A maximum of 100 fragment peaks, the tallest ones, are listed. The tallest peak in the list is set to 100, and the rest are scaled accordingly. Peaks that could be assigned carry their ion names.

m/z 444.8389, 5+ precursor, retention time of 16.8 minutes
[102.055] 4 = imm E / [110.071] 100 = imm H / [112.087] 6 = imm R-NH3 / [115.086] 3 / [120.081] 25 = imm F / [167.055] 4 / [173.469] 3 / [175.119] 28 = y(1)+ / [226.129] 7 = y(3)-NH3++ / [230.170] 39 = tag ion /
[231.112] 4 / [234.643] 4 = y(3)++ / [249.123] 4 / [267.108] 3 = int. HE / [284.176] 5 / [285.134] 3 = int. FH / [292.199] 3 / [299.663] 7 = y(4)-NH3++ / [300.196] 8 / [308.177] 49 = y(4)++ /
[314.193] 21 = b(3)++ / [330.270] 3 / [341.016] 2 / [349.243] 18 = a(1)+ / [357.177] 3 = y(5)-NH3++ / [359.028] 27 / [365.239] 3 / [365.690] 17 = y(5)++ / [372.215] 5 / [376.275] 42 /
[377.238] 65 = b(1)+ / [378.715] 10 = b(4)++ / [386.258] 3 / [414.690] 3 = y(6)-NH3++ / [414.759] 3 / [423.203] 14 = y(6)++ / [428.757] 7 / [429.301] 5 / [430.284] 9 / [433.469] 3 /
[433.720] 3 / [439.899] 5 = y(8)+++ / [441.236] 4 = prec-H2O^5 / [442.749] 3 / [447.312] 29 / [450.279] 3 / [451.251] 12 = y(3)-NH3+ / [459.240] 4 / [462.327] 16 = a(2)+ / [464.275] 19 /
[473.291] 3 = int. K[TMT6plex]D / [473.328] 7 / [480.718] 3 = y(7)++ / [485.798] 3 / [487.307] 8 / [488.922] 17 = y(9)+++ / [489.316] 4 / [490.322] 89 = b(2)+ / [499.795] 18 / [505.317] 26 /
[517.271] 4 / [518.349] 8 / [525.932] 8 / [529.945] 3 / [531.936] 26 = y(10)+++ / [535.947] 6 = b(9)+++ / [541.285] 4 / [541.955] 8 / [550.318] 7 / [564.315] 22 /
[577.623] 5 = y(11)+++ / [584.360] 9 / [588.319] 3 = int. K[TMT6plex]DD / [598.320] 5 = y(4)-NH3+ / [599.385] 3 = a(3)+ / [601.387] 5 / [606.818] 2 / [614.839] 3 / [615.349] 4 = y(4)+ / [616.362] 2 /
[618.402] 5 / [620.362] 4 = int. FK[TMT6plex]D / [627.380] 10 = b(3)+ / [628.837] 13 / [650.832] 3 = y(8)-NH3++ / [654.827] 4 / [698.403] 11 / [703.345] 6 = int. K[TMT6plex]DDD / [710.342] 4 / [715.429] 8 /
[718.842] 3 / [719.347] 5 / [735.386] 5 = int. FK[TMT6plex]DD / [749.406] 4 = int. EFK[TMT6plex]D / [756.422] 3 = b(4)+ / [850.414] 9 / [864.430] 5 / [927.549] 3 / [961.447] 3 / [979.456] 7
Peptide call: [TMT6plex]-FLHEFK[TMT6plex]DDDFHRR
ID confidence: 0.99
Competing matches: -
Modifications: a TMT 6/10/11-plex tag on the N-terminus and a TMT 6/10/11-plex tag on K6; Formula: C96[13C]8H152N26[15N]2O26; Calculated mass: 2219.1642 Da; Mass error: -2.7 ppm; Intensity explained: 60%; Backbone bonds with an ion: 11 of 12; Precursor neutral mass: 2219.158 Da; Residues whose order the peaks leave open: H11-R12

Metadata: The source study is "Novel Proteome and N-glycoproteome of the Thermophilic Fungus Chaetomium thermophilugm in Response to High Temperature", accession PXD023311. The sample was taken from Thermochaetoides thermophila. Conditions of this sample: strain: CGMCC 3.17990; material: mycelium; medium: CCM medium; time: 3 days growth; temperature: 30, 50 and 55 °C mixed in one TMT set; fraction: 5. Digestion protease: trypsin. The instrument in this experiment was Q Exactive Plus; ions were fragmented by HCD.